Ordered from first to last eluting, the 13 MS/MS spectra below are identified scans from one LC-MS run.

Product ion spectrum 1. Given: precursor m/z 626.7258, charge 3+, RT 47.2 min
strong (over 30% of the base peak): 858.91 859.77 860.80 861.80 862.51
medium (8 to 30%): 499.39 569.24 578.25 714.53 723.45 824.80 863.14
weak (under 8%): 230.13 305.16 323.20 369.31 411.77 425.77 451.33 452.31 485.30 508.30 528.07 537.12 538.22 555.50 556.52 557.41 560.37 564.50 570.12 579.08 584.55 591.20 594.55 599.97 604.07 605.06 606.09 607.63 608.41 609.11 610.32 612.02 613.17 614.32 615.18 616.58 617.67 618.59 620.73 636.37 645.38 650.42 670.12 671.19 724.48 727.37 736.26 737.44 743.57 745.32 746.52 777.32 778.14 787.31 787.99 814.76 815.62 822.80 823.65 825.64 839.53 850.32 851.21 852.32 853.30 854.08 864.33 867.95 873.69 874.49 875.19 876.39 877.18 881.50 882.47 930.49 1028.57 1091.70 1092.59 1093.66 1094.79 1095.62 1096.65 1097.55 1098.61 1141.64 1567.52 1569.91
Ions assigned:
mz,ion
451.33,y(1)+ +K(+304.21)
636.37,y(3)+ +GQ
723.45,y(4)+ +S
881.50,y(6)+ +GT
1028.57,y(7)+ +F
1141.64,y(8)+ +L
369.31,b(1)++ +(+304.21)-K(+304.21)
425.77,b(2)++ +L
499.39,b(3)++ +F
528.07,b(4)++ +G
578.25,b(5)++ +T
650.42,b(7)++ +SG
714.53,b(8)++ +Q
569.24,b(5)-H2O++
452.31,y(1)+ isotope
724.48,y(4)+ isotope
882.47,y(6)+ isotope
Match: (+304.21)-K(+304.21)LFGTSGQK(+304.21) [99%]
Chemical formula: C67[13C]21H147N15[15N]6O22 | Calculated monoisotopic mass: 1877.1556 Da | Explained intensity: 17%

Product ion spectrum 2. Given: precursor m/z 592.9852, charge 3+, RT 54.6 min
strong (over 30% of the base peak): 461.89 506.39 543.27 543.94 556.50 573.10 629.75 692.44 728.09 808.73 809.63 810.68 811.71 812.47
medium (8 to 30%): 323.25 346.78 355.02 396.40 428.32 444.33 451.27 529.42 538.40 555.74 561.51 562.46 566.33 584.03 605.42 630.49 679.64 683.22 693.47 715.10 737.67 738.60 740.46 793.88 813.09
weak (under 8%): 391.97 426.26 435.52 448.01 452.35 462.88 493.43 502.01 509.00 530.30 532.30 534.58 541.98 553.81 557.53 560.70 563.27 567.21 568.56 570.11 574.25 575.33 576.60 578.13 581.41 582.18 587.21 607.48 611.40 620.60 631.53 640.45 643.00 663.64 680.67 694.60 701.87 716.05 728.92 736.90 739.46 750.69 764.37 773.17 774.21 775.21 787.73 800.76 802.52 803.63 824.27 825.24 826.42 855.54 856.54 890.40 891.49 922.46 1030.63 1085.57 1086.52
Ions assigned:
mz,ion
451.27,y(1)+ +K(+304.21)
538.40,y(2)+ +S
692.44,y(4)+ +PG
346.78,y(4)++
855.54,y(5)+ +Y
428.32,y(5)++
605.42,b(2)+ +(+304.21)-YH
396.40,b(3)++ +W
922.46,b(4)+ +M
461.89,b(4)++
1085.57,b(5)+ +Y
543.27,b(5)++
693.47,y(4)+ isotope
856.54,y(5)+ isotope
1086.52,b(5)+ isotope
Match: (+304.21)-YHWMYPGSK(+304.21) [90%]
Chemical formula: C72[13C]14H123N15[15N]4O19S | Calculated monoisotopic mass: 1775.9314 Da | Explained intensity: 24%

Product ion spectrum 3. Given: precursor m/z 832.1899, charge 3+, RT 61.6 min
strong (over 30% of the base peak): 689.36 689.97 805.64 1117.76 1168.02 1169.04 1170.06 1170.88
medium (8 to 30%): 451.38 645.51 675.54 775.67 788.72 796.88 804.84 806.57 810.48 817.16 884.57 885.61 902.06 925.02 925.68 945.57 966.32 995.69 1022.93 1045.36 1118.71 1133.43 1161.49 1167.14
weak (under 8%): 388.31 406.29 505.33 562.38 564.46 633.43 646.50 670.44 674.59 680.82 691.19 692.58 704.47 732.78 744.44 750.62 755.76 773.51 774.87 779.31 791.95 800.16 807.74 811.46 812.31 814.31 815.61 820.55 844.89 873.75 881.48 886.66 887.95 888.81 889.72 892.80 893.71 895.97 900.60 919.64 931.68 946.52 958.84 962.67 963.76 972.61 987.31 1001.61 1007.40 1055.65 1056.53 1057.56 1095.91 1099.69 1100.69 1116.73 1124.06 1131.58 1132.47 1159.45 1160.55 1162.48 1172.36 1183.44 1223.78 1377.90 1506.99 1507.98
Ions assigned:
mz,ion
451.38,y(1)+ +K(+304.21)
564.46,y(2)+ +L
692.58,y(3)+ +Q
919.64,y(5)+ +LN
1117.76,y(7)+ +PT
775.67,y(8)++ +K(+304.21)
931.68,y(11)++ +AQL
645.51,y(12)+++ +A
995.69,y(13)++ +G
1045.36,y(14)++ +V
406.29,b(1)+ +(+304.21)-T
505.33,b(2)+ +V
562.38,b(3)+ +G
633.43,b(4)+ +A
704.47,b(5)+ +A
945.57,b(7)+ +QL
1377.90,b(8)+ +K(+304.21)
689.36,b(8)++
788.72,b(10)++ +PT
902.06,b(12)++ +LN
966.32,b(13)++ +Q
1022.93,b(14)++ +L
675.54,y(3)-NH3+
946.52,b(7)+ isotope
1118.71,y(7)+ isotope
Match: (+304.21)-TVGAAQLK(+304.21)PTLNQLK(+304.21) [99%]
Chemical formula: C94[13C]21H199N23[15N]6O30 | Calculated monoisotopic mass: 2493.5464 Da | Explained intensity: 36%

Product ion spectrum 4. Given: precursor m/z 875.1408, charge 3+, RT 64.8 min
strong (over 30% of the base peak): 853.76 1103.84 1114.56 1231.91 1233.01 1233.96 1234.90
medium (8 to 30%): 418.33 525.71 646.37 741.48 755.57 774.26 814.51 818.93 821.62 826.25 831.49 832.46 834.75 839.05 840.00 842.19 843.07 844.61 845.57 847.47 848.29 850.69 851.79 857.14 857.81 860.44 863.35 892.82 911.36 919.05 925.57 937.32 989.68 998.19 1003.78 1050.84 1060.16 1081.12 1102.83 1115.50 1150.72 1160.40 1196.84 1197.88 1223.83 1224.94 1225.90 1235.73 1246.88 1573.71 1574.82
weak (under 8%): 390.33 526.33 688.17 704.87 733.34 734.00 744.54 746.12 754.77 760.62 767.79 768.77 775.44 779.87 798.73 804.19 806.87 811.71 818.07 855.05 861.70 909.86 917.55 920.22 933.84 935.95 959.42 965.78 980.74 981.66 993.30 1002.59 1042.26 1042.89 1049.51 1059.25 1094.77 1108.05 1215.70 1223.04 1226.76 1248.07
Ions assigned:
mz,ion
646.37,y(5)+
774.26,y(6)+ +Q
1114.56,y(9)+ +PGW
1215.70,y(10)+ +T
1573.71,y(13)+ +PTC(+57.02)
1003.78,y(14)++ +K(+304.21)
1060.16,y(15)++ +I
1103.84,y(16)++ +S
418.33,b(1)+ +(+304.21)-I
1050.84,b(4)+ +SIK(+304.21)
755.57,b(8)++
804.19,b(9)++ +P
925.57,b(11)++ +GW
989.68,b(12)++ +Q
1231.91,b(6)-NH3+
390.33,a(1)+
1115.50,y(9)+ isotope
1233.01,b(6)-NH3+ isotope
1574.82,y(13)+ isotope
Match: (+304.21)-ISIK(+304.21)PTC(+57.02)TPGWQGWNNR [99%]
Chemical formula: C105[13C]14H185N29[15N]4O31S | Calculated monoisotopic mass: 2622.3986 Da | Explained intensity: 31%

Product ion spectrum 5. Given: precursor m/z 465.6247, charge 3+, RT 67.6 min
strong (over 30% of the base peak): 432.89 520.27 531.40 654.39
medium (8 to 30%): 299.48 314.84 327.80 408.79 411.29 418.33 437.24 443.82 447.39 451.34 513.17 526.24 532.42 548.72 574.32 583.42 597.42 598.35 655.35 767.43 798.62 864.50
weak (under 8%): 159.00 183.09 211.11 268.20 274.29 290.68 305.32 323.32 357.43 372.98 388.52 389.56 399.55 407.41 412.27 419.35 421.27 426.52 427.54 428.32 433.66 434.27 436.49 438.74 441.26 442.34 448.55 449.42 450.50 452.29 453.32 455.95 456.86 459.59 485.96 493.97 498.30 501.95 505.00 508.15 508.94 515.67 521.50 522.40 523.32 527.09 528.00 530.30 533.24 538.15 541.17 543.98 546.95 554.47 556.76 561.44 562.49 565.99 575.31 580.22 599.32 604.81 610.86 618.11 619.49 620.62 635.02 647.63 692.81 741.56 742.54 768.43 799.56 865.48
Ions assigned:
mz,ion
274.29,y(2)+ +VR
411.29,y(3)+ +H
597.42,y(4)+ +W
299.48,y(4)++
654.39,y(5)+ +G
327.80,y(5)++
767.43,y(6)+ +L
864.50,y(7)+ +P
432.89,y(7)++
418.33,b(1)+ +(+304.21)-L
531.40,b(2)+ +I
314.84,b(3)++ +P
741.56,b(4)+ +L
798.62,b(5)+ +G
412.27,y(3)+ isotope
419.35,b(1)+ isotope
532.42,b(2)+ isotope
655.35,y(5)+ isotope
742.54,b(4)+ isotope
768.43,y(6)+ isotope
799.56,b(5)+ isotope
865.48,y(7)+ isotope
Match: (+304.21)-LIPLGWHVR [99%]
Chemical formula: C61[13C]7H108N16[15N]2O13 | Calculated monoisotopic mass: 1393.8519 Da | Explained intensity: 49%

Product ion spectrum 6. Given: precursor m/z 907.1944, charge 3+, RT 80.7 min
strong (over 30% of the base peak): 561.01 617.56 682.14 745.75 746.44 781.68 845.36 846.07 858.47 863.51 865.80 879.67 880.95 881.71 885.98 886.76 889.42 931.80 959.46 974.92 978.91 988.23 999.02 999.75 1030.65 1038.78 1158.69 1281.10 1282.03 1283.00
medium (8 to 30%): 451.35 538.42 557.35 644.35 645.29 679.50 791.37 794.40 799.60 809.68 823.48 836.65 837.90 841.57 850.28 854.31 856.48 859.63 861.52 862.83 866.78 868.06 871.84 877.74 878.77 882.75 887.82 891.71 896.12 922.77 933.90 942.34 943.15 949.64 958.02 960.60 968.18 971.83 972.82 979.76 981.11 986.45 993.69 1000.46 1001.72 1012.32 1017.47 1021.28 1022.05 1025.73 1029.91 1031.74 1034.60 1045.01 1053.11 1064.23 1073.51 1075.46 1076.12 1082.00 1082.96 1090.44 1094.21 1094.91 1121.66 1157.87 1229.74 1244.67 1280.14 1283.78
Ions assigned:
mz,ion
557.35,y(5)+
644.35,y(6)+ +S
745.75,y(7)+ +T
858.47,y(8)+ +L
959.46,y(9)+ +T
1030.65,y(10)+ +A
1158.69,y(11)+ +Q
1229.74,y(12)+ +A
679.50,y(13)++ +Q
871.84,y(17)++
978.91,b(3)+ +(+304.21)-K(+304.21)LQ
561.01,b(5)++ +AA
617.56,b(6)++ +L
682.14,b(7)++ +E
746.44,b(8)++ +Q
781.68,b(9)++ +A
931.80,b(12)++ +QAT
988.23,b(13)++ +L
1038.78,b(14)++ +T
960.60,y(9)+ isotope
979.76,b(3)+ isotope
Match: (+304.21)-K(+304.21)LQAALEQAQATLTSPEVGR [99%]
Chemical formula: C106[13C]14H205N29[15N]4O37 | Calculated monoisotopic mass: 2718.5525 Da | Explained intensity: 28%

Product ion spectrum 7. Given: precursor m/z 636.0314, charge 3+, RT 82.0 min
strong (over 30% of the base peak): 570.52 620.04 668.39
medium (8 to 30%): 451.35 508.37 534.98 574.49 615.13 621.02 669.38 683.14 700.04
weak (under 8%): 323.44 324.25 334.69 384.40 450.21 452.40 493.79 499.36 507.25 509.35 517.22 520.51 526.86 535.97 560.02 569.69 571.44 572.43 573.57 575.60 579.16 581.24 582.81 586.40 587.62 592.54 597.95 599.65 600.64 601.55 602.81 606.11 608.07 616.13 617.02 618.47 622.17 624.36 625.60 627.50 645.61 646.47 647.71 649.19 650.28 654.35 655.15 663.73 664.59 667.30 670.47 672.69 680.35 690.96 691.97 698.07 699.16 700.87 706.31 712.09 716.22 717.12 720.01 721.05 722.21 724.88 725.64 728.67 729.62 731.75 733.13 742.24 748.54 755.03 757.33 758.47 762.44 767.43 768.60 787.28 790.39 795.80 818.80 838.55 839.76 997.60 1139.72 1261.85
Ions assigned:
mz,ion
451.35,y(1)+ +K(+304.21)
508.37,y(2)+ +G
668.39,y(3)+ +C(+57.02)
767.43,y(4)+ +V
838.55,y(5)+ +A
997.60,b(6)+
534.98,b(7)++ +A
1139.72,b(8)+ +A
570.52,b(8)++
620.04,b(9)++ +V
700.04,b(10)++ +C(+57.02)
452.40,y(1)+ isotope
509.35,y(2)+ isotope
669.38,y(3)+ isotope
Match: (+304.21)-LVMSYVAAVC(+57.02)GK(+304.21) [99%]
Chemical formula: C73[13C]14H146N16[15N]4O22S2 | Calculated monoisotopic mass: 1905.0713 Da | Explained intensity: 49%

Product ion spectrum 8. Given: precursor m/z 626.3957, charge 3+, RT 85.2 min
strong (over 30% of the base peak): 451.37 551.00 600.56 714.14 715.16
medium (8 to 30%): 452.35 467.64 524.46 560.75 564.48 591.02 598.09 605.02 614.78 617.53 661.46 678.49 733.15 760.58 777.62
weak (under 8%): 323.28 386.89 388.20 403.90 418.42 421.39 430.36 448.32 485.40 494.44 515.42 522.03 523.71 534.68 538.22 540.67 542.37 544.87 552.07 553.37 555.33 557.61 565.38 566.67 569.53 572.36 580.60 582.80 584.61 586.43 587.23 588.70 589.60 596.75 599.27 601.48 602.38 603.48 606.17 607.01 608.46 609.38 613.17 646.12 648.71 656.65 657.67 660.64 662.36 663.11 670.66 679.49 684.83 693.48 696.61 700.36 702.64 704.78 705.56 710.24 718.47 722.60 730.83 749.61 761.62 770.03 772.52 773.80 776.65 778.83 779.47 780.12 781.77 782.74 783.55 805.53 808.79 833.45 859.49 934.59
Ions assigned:
mz,ion
451.37,y(1)+ +K(+304.21)
564.48,y(2)+ +L
678.49,y(3)+ +N
777.62,y(4)+ +V
418.42,b(1)+ +(+304.21)-L
515.42,b(2)+ +P
772.52,b(5)+ +SAV
859.49,b(6)+ +S
551.00,b(8)++ +QL
600.56,b(9)++ +V
714.14,b(11)++ +NL
661.46,y(3)-NH3+
760.58,y(4)-NH3+
452.35,y(1)+ isotope
565.38,y(2)+ isotope
662.36,y(3)-NH3+ isotope
679.49,y(3)+ isotope
761.62,y(4)-NH3+ isotope
Match: (+304.21)-LPSAVSQLVNLK(+304.21) [90%]
Chemical formula: C73[13C]14H151N17[15N]4O23 | Calculated monoisotopic mass: 1876.1643 Da | Explained intensity: 43%

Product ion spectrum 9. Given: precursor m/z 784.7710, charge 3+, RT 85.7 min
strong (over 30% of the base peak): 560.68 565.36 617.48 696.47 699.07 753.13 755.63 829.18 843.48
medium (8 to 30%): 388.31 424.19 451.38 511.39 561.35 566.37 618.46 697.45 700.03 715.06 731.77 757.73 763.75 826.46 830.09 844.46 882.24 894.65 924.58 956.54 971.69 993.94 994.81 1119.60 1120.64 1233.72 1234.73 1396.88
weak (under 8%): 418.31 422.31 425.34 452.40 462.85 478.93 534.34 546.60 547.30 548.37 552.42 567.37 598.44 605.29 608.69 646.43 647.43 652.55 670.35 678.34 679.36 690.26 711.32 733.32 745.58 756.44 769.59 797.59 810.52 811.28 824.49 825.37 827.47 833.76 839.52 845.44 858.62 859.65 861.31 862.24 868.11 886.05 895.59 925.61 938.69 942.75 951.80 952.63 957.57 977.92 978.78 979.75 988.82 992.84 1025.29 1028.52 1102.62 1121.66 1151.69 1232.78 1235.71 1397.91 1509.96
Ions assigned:
mz,ion
451.38,y(1)+ +K(+304.21)
565.36,y(2)+ +N
696.47,y(3)+ +M
843.48,y(4)+ +M(+15.99)
956.54,y(5)+ +I
1119.60,y(6)+ +Y
1232.78,y(7)+ +I
715.06,y(9)++ +PV
534.34,b(3)+ +(+304.21)-SAA
647.43,b(4)+ +I
810.52,b(5)+ +Y
924.58,b(6)+ +N
511.39,b(7)++ +P
1120.64,b(8)+ +V
1233.72,b(9)+ +I
617.48,b(9)++
1396.88,b(10)+ +Y
699.07,b(10)++
1509.96,b(11)+ +I
755.63,b(11)++
829.18,b(12)++ +M(+15.99)
894.65,b(13)++ +M
548.37,y(2)-NH3+
679.36,y(3)-NH3+
826.46,y(4)-NH3+
560.68,b(8)++ or y(6)++
452.40,y(1)+ isotope
566.37,y(2)+ isotope
697.45,y(3)+ isotope
827.47,y(4)-NH3+ isotope
844.46,y(4)+ isotope
925.61,b(6)+ isotope
957.57,y(5)+ isotope
1121.66,b(8)+ isotope
1234.73,b(9)+ isotope
1397.91,b(10)+ isotope
Match: (+304.21)-SAAIYNPVIYIM(+15.99)MNK(+304.21) [99%]
Chemical formula: C95[13C]14H176N20[15N]4O28S2 | Calculated monoisotopic mass: 2351.2878 Da | Explained intensity: 65%

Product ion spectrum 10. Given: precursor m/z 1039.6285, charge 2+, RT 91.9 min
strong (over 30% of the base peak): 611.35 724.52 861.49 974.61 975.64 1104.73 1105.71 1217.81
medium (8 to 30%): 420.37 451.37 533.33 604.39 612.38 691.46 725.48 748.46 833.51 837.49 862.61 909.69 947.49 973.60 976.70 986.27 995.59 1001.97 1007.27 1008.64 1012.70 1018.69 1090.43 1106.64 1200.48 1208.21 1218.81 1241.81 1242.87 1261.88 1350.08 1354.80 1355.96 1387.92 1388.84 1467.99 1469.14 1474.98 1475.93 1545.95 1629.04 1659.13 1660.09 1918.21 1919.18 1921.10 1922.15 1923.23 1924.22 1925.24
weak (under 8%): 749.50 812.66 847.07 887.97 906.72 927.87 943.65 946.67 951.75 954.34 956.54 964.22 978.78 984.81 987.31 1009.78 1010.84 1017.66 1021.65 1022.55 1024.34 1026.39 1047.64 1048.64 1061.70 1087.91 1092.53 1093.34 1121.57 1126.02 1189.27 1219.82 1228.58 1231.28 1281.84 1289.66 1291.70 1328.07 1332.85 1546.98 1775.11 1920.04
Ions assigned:
mz,ion
451.37,y(1)+ +K(+304.21)
611.35,y(2)+ +C(+57.02)
724.52,y(3)+ +I
837.49,y(4)+ +I
1047.64,y(6)+ +PL
1104.73,y(7)+ +G
1217.81,y(8)+ +I
1387.92,y(10)+ +GL
1474.98,y(11)+ +S
1545.95,y(12)+ +A
1659.13,y(13)+ +I
420.37,b(1)+ +(+304.21)-D
533.33,b(2)+ +I
604.39,b(3)+ +A
691.46,b(4)+ +S
748.46,b(5)+ +G
861.49,b(6)+ +L
974.61,b(7)+ +I
1241.81,b(10)+ +GPL
1354.80,b(11)+ +I
1467.99,b(12)+ +I
956.54,b(7)-H2O+
833.51,a(6)+
946.67,a(7)+
612.38,y(2)+ isotope
725.48,y(3)+ isotope
749.50,b(5)+ isotope
862.61,b(6)+ isotope
975.64,b(7)+ isotope
1105.71,y(7)+ isotope
1218.81,y(8)+ isotope
1242.87,b(10)+ isotope
1355.96,b(11)+ isotope
1388.84,y(10)+ isotope
1469.14,b(12)+ isotope
1475.93,y(11)+ isotope
1546.98,y(12)+ isotope
Match: (+304.21)-DIASGLIGPLIIC(+57.02)K(+304.21) [99%]
Chemical formula: C82[13C]14H166N18[15N]4O25S | Calculated monoisotopic mass: 2077.2466 Da | Explained intensity: 59%

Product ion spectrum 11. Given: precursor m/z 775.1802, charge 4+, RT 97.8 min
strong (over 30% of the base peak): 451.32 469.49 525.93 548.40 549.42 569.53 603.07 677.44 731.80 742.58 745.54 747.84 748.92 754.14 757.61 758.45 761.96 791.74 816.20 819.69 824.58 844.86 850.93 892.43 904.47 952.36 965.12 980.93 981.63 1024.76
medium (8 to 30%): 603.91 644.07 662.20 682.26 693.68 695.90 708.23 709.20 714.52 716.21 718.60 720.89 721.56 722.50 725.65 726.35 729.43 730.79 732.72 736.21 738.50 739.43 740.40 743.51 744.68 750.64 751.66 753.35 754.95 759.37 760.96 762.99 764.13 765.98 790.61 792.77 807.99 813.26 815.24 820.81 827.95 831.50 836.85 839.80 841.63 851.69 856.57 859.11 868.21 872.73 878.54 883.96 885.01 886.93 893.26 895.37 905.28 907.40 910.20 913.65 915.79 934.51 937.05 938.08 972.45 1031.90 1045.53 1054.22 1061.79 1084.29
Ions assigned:
mz,ion
677.44,y(3)+ +PK(+304.21)E
791.74,y(4)+ +N
892.43,y(5)+ +T
850.93,y(13)++
1024.76,y(16)++ +SPY
569.53,b(2)+ +(+304.21)-YT
868.21,b(13)++
1054.22,b(17)++
824.58,b(5)+ or b(12)++
792.77,y(4)+ isotope
893.26,y(5)+ isotope
Match: (+304.21)-YTIAALLSPYSYSTTAVVTNPK(+304.21)E [90%]
Chemical formula: C130[13C]14H227N27[15N]4O43 | Calculated monoisotopic mass: 3096.6880 Da | Explained intensity: 14%

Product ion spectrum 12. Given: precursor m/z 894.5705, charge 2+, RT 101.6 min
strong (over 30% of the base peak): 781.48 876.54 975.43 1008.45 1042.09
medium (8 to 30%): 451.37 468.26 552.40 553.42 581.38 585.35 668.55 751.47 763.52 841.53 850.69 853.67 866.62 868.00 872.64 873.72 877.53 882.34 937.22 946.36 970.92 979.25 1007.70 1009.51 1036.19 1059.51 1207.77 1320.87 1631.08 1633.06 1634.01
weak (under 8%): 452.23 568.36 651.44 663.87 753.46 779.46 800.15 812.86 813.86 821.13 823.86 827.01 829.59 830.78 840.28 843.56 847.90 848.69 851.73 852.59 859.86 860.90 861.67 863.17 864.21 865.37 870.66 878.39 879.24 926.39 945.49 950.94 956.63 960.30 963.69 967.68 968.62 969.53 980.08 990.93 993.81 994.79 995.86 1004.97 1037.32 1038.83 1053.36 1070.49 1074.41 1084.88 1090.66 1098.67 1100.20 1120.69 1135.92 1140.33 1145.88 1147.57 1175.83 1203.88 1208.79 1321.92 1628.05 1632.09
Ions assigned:
mz,ion
585.35,y(5)+
1007.70,y(9)+
1120.69,y(10)+ +L
1207.77,y(11)+ +S
1320.87,y(12)+ +I
468.26,b(1)+ +(+304.21)-Y
581.38,b(2)+ +I
668.55,b(3)+ +S
781.48,b(4)+ +L
1090.66,b(7)+ +LPV
1203.88,b(8)+ +I
568.36,y(5)-NH3+
779.46,y(7)-H2O+
763.52,b(4)-H2O+
876.54,b(5)-H2O+
753.46,a(4)+
866.62,a(5)+
1208.79,y(11)+ isotope
1321.92,y(12)+ isotope
Match: (+304.21)-YISLLPVIPVTLR [99%]
Chemical formula: C80[13C]7H147N17[15N]2O20 | Calculated monoisotopic mass: 1787.1245 Da | Explained intensity: 27%

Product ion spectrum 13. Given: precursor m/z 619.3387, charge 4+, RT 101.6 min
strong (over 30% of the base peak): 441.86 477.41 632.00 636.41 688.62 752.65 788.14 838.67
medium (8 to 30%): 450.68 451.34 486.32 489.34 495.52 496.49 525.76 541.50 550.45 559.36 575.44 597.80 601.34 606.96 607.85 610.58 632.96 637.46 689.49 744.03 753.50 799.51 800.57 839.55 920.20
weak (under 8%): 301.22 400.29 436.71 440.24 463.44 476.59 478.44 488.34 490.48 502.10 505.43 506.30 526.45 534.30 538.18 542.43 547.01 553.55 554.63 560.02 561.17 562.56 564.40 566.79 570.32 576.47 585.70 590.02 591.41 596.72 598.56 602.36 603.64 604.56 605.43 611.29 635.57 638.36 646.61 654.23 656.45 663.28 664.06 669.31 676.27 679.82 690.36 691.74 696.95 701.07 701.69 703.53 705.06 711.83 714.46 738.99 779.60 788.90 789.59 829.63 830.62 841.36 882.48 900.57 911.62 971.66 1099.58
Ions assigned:
mz,ion
440.24,y(3)+ +HQR
495.52,y(8)++
575.44,y(9)++ +C(+57.02)
632.00,y(10)++ +I
688.62,y(11)++ +I
752.65,y(12)++ +Q
788.14,y(13)++ +A
525.76,y(13)+++
838.67,y(14)++ +T
559.36,y(14)+++
920.20,y(15)++ +Y
489.34,b(2)+ +(+304.21)-AL
636.41,b(3)+ +F
799.51,b(4)+ +Y
900.57,b(5)+ +T
1099.58,b(7)+ +AQ
550.45,b(7)++
606.96,b(8)++ +I
490.48,b(2)+ isotope
637.46,b(3)+ isotope
800.57,b(4)+ isotope
Match: (+304.21)-ALFYTAQIIC(+57.02)GLEHLHQR [99%]
Chemical formula: C106[13C]7H177N29[15N]2O29S | Calculated monoisotopic mass: 2473.3225 Da | Explained intensity: 49%

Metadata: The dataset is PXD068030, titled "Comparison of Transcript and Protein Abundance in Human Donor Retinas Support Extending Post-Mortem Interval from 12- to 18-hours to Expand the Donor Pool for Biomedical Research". Biological source: Homo sapiens. Recorded for this sample: material: retina (macular punch inferior to fovea); mixed in multiplex: post-mortem interval 12 h and 18 h, 7 donors; fraction: high pH fraction 40% acetonitrile. Peptides were generated by digestion with trypsin. Mass spectrometer: Orbitrap Eclipse. Fragmentation method: CID. Expect fragment mass errors of up to 0.5 m/z.